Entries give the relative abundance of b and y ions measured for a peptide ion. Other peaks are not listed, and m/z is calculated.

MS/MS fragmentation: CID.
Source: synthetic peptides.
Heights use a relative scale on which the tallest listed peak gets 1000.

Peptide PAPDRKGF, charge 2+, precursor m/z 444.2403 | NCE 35
169.097;200 b2
333.190;30 b6(2+)
351.203;40 y3
360.195;1000 y6(2+)
361.701;50 b7(2+)
381.177;40 b4
395.714;170 y7(2+)
507.304;80 y4
622.331;20 y5
719.383;800 y6
790.421;40 y7

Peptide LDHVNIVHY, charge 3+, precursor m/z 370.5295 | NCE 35
182.081;120 y1
183.592;30 b3(2+)
209.608;10 y3(2+)
229.118;20 b2
233.126;20 b4(2+)
266.150;70 y4(2+)
290.148;120 b5(2+)
319.140;80 y2
323.171;40 y5(2+)
346.690;40 b6(2+)
366.177;10 b3
418.208;460 y3
441.235;130 y7(2+)
465.246;230 b4
498.749;1000 y8(2+)
531.293;200 y4
579.289;160 b5
645.336;60 y5
692.373;20 b6
744.404;20 y6
791.441;30 b7

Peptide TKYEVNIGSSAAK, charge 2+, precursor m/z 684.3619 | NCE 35
230.150;130 b2
289.187;10 y3
374.203;10 y8(2+)
376.219;40 y4
393.213;110 b3
463.251;50 y5
520.273;300 y6
522.256;90 b4
569.791;40 y11(2+)
611.309;30 b12(2+)
621.324;220 b5
633.357;200 y7
735.367;30 b6
747.400;360 y8
846.468;290 y9
848.451;140 b7
905.473;30 b8
975.511;360 y10
992.505;30 b9
1079.537;10 b10
1138.574;1000 y11
1150.574;30 b11
1221.611;70 b12

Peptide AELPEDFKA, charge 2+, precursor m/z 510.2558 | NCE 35
201.087;421 b2
218.150;26 y2
314.171;342 b3
353.674;66 y6(2+)
365.218;79 y3
410.216;368 y7(2+)
411.224;13 b4
465.732;592 b8(2+)
474.737;53 y8(2+)
480.245;26 y4
655.293;79 b6
706.341;1000 y6
802.362;132 b7
819.425;355 y7
930.457;132 b8

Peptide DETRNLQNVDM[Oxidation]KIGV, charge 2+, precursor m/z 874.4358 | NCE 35
389.212;75 y7(2+)
416.287;45 y4
486.231;15 b8(2+)
502.226;30 b4
563.322;239 y5
616.269;30 b5
666.796;30 b11(2+)
678.349;75 y6
701.877;15 y12(2+)
729.353;149 b6
730.844;90 b12(2+)
752.401;149 y13(2+)
777.417;30 y7
787.386;1000 b13(2+)
815.896;149 b14(2+)
816.922;254 y14(2+)
857.411;254 b7
891.460;30 y8
971.454;104 b8
1070.522;433 b9
1185.549;746 b10
1332.585;149 b11
1460.680;30 b12

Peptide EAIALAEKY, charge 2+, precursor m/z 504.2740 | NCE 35
182.081;1000 y1
201.087;137 b2
310.176;562 y2
314.171;112 b3
347.692;38 y6(2+)
385.208;137 b4
404.234;238 y7(2+)
413.737;262 b8(2+)
439.219;425 y3
439.753;75 y8(2+)
498.292;50 b5
510.256;913 y4

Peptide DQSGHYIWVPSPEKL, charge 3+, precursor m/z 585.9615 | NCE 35
243.650;20 y4(2+)
244.093;20 b2
260.197;30 y2
335.692;730 y6(2+)
385.226;80 y7(2+)
401.180;30 b7(2+)
478.266;40 y8(2+)
486.292;130 y4
494.220;200 b8(2+)
525.205;20 b5
534.808;70 y9(2+)
543.754;860 b9(2+)
573.324;80 y5
592.280;20 b10(2+)
635.796;30 b11(2+)
670.377;1000 y6
684.323;20 b12(2+)
688.269;10 b6
713.380;20 y12(2+)
748.844;50 b13(2+)
756.896;90 y13(2+)
769.445;50 y7
801.353;50 b7
812.891;130 b14(2+)
820.925;10 y14(2+)
955.525;20 y8
987.432;130 b8
1086.500;310 b9

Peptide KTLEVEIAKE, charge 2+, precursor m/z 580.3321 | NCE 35
230.150;40 b2
276.155;180 y2
343.234;20 b3
347.193;120 y3
409.219;10 y7(2+)
442.758;70 b8(2+)
460.277;160 y4
465.761;20 y8(2+)
472.277;70 b4
506.806;170 b9(2+)
516.285;60 y9(2+)
571.345;600 b5
589.319;100 y5
688.388;190 y6
700.388;170 b6
813.472;360 b7
817.430;150 y7
884.509;1000 b8
930.514;330 y8
1012.604;150 b9
1031.562;650 y9

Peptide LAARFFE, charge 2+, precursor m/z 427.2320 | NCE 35
148.060;130 y1
185.128;260 b2
256.166;20 b3
295.129;120 y2
353.705;150 b6(2+)
370.690;40 y6(2+)
412.267;110 b4
442.197;20 y3
559.335;220 b5
598.298;70 y4
669.336;1000 y5
706.404;470 b6
740.373;240 y6

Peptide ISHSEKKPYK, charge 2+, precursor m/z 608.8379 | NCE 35
310.176;108 y2
338.182;108 b3
407.229;631 y3
425.214;108 b4
440.250;31 y7(2+)
508.780;1000 y8(2+)
535.324;508 y4
535.785;400 b9(2+)
552.296;338 y9(2+)
554.257;385 b5
663.419;400 y5
682.352;323 b6
792.461;185 y6
810.447;508 b7
879.493;523 y7
1016.552;31 y8
1070.563;46 b9

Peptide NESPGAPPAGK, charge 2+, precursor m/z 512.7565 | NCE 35
244.093;520 b2
331.125;370 b3
347.698;60 y8(2+)
391.214;100 y9(2+)
428.178;10 b4
455.735;30 y10(2+)
469.277;360 y5
485.199;10 b5
540.314;30 y6
556.236;230 b6
597.336;40 y7
694.388;1000 y8
781.420;630 y9
821.379;20 b9
878.400;10 b10